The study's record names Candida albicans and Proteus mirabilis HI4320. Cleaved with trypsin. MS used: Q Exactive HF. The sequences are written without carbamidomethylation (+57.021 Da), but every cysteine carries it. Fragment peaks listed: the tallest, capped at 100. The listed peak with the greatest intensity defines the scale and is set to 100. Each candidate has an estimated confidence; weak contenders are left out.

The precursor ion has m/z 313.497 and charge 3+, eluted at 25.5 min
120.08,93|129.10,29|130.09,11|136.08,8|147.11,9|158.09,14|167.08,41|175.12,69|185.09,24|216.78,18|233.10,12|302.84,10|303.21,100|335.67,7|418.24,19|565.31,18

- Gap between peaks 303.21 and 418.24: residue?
  Delta = 115.03; match: aspartate (D) (residue mass 115.03).

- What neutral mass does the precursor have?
  In daltons, 937.469, from (m/z − 1.00728) × 3.

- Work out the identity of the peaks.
  - y1 +R, 175.12
- y2 +K, 303.21
- y3 +D, 418.24
- y4 +F, 565.31
- y1-NH3, 158.09
- immonium F, 120.08

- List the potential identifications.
  1) LEMFDKR (confidence 0.98)